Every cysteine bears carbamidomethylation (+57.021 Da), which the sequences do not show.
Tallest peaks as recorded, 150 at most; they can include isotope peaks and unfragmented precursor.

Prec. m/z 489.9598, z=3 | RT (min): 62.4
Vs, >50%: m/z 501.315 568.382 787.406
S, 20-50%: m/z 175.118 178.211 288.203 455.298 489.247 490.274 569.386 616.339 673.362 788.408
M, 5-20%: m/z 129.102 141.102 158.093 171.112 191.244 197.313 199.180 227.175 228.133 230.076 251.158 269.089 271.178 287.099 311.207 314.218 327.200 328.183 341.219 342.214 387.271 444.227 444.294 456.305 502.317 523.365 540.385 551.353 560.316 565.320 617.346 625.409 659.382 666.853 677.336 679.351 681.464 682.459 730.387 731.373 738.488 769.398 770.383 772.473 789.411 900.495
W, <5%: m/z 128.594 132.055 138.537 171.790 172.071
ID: K[GG]VLIIGGGDGGVLR
Estimated probability: 99%
Modifications: a diglycine remnant of ubiquitin on K1
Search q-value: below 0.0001
Protein: Spermidine synthase (SRM, P19623)
Residues: 96-109
Observed mass: 1466.858 Da
Fragment ions:
* 787.406 = y9
* 501.315 = y5
* 568.382 = b4
* 788.408 = y9 iso1
* 455.298 = b3
* 569.386 = b4 iso1
* 616.339 = y6
* 673.362 = y7
* 288.203 = y2
* 175.118 = y1
* 730.387 = y8
* 502.317 = y5 iso1
* 341.219 = internal IIGG
* 769.398 = y9-H2O
* 444.294 = y4
* 540.385 = a4
* 199.180 = internal LI-CO
* 228.133 = internal IGG
* 387.271 = y3
* 900.495 = y10
* 342.214 = b2
* 681.464 = b5
* 789.411 = y9 iso2
* 287.099 = internal GGGD
* 230.076 = internal GGD
* 617.346 = y6 iso1
* 738.488 = b6
* 227.175 = internal LI
* 456.305 = b3 iso1
* 271.178 = y2-NH3
* 770.383 = y9-NH3
* 328.183 = y7-H2O(2+)
* 551.353 = b4-NH3
* 314.218 = a2
* 171.112 = internal IG
* 327.200 = internal GGVL
* 251.158 = y5(2+)
* 158.093 = y1-NH3
* 172.071 = internal GGG

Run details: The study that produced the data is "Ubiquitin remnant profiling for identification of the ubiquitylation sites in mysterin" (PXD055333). The specimen is from Homo sapiens. The sample: strain: HEK293T; material: cells; genotype: mysterin ATPase mutant (K2426A/K2775A) overexpression; extract: K-ε-GG ubiquitin remnant peptide enrichment. Enzyme: trypsin. The mass spectrometer used was Orbitrap Fusion Lumos, with HCD as the fragmentation method.